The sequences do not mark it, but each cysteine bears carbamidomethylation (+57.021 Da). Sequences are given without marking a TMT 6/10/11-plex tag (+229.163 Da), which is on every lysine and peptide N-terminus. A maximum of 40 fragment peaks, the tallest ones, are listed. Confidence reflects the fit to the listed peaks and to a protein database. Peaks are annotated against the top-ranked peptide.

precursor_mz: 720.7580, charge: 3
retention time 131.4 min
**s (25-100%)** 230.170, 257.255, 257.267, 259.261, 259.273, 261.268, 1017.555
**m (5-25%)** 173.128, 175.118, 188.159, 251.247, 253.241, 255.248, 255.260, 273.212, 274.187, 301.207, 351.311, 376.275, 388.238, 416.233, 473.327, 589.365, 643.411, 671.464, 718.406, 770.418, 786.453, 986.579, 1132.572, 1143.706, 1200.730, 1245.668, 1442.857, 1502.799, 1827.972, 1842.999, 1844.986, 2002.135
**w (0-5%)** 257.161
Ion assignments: 175.12 [y1], 274.19 [y2], 589.37 [y5], 718.41 [y6], 1017.56 [y9], 1132.57 [y10], 1245.67 [y11], 301.21 [b1], 388.24 [b2], 1143.71 [b7], 1200.73 [b8], 1442.86 [b10], 786.45 [b11(2+)], 257.16 [y2-NH3], 273.21 [a1], 473.33 [a3], 230.17 [whole tag]
Putative peptide: ASIGKLN[+0.9840]GIEEITTVR
P(correct): 99%
Modified residues: deamidation on N7; Intensity explained: 29%; Backbone bonds with an ion: 10 of 15; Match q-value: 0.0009; Stretches of unproven order: I3-K5, I9-E10, I12-T14

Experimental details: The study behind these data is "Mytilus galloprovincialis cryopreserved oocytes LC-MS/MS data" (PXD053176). Sample origin: Mytilus galloprovincialis. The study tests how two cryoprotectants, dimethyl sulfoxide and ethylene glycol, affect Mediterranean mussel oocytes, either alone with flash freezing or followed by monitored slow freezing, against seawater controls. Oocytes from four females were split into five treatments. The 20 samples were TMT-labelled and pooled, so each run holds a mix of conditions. Sample details: material: oocytes; multiplexed conditions: seawater control, DMSO 1.5 M, ethylene glycol 1.5 M, each cryoprotectant with flash freezing or monitored slow freezing; fraction: 5. Protease: trypsin. Run on LTQ Orbitrap Elite.